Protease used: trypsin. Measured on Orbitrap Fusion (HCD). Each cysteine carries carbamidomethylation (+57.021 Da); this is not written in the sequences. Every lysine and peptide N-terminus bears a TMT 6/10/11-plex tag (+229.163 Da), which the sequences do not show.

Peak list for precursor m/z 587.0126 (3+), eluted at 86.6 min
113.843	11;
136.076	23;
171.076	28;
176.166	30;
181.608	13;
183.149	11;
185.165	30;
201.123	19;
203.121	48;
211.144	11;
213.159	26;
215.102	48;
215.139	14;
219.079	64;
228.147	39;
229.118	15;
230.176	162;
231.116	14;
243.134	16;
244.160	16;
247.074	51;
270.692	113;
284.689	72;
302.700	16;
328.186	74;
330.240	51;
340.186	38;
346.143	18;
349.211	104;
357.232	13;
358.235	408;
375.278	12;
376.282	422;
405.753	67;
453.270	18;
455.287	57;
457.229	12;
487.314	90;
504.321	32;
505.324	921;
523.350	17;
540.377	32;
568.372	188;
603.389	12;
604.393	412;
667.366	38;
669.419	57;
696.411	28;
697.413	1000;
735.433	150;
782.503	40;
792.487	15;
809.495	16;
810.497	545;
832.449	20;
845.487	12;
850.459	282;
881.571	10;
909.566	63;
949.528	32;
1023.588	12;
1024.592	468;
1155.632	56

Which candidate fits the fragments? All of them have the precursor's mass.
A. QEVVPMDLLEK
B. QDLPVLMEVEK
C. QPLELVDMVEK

Which one? C, QPLELVDMVEK. b and y ions matched in the spectrum: 3 for A, 6 for B and 15 for C.

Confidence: confident, 99%
Identified fragments: b(4) = 697.41 | y(2) = 505.32 | b(5) = 810.50 | b(7) = 1024.59 | y(1) = 376.28 | y(3) = 604.39 | b(1) = 358.24 | y(5) = 850.46 | b(3) = 568.37 | y(4) = 735.43 | y(2)-H2O = 487.31 | int(LVD) = 328.19 | int(DM-CO) = 219.08 | b(6) = 909.57 | a(4) = 669.42 | b(2) = 455.29 | b(8) = 1155.63 | int(DM) = 247.07 | a(1) = 330.24 | int(MV-CO) = 203.12 | int(VD) = 215.10 | a(5) = 782.50 | int(PLE) = 340.19 | a(3) = 540.38 | y(6) = 949.53 | int(LV-CO) = 185.17 | int(LV) = 213.16 | y(5)-H2O = 832.45 | int(VE-CO) = 201.12 | int(VDM) = 346.14 | y(3)(2+) = 302.70 | int(LE) = 243.13 | y(2)-H2O(2+) = 244.16 | b(5)-H2O = 792.49 | int(VE) = 229.12 | int(LE-CO) = 215.14 | int(MV) = 231.12 | int(PL-CO) = 183.15 | int(PL) = 211.14 | a(6) = 881.57